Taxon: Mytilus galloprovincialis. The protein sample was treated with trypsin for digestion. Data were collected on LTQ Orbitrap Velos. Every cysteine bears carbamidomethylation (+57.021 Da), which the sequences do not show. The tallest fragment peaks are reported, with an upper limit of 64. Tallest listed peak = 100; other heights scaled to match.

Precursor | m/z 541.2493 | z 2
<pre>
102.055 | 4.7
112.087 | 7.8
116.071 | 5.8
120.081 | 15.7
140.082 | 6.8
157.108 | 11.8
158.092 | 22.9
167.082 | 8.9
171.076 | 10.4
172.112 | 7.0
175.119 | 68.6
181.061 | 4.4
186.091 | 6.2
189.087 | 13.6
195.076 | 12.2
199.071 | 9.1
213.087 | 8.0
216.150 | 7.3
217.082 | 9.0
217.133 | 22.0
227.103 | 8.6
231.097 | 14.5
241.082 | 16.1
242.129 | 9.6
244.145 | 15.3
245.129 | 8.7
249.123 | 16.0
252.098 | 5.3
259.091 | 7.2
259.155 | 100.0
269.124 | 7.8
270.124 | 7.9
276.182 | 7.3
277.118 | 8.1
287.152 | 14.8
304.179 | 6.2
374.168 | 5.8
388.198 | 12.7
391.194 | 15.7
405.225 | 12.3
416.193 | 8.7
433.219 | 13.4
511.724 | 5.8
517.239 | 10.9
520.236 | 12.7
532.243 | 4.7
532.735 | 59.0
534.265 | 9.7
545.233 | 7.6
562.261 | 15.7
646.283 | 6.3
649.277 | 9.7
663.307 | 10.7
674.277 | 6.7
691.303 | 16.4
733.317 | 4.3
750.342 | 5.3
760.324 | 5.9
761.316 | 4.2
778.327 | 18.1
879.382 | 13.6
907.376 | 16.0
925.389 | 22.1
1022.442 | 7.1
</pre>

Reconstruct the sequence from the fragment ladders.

Given a precursor m/z of 541.2493 and a charge of 2+, the neutral mass equals 1080.484 Da.

y series from the C-terminal end, starting value H2O + H+ (19.018):
y1 175.119: +156.101 = R
y3 391.194: +216.075 = possibly D + T, or E + S
y4 520.236: +129.042 = E
y5 649.277: +129.041 = E
y7 925.389: +276.112 = possibly E + F
MH+ - last y ion: 156.10 = R

b-ion ladder, read starting at the N-terminus, from a single proton (1.007):
b2 304.179: +303.172 = possibly F + R
b3 433.219: +129.040 = E
b4 562.261: +129.042 = E
b5 691.303: +129.042 = E
b7 907.376: +216.073 = possibly D + T, or E + S
MH+ - H2O - last b ion: 156.10 = R

Across the two ladders, b 304.179 to the complement of y 925.389: 147.07 = F

Reading, N- to C-terminus: RFEEE{216.073}R (unresolved stretches are given as masses).

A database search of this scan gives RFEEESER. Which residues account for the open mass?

- SE: calculated 216.075, observed 216.073
The peptide's calculated mass is 1080.484 Da.

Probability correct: 0.99
Peak assignments: y1 = 175.12, parent-NH3++ = 532.74, y1-NH3 = 158.09, y7 = 925.39, b5 = 691.30, int. EE-H2O = 241.08, int. FE-CO = 249.12, b7 = 907.38, imm(F) = 120.08, y3 = 391.19, b4 = 562.26, b2-NH3 = 287.15, int. EE-CO = 231.10, int. ES-CO = 189.09, a7 = 879.38, b3 = 433.22, y4 = 520.24, a3 = 405.23, y1-H2O = 157.11, a5 = 663.31, y5 = 649.28, a4 = 534.27, int. ES-H2O = 199.07, int. ES = 217.08, b3-NH3 = 416.19, int. FE = 277.12, imm(R-NH3) = 112.09, b4-NH3 = 545.23, a2 = 276.18, int. EE = 259.09, b5-NH3 = 674.28, b2 = 304.18, b6-H2O = 760.32, y3-NH3 = 374.17, imm(E) = 102.06, parent-H2O++ = 532.24, b6-NH3 = 761.32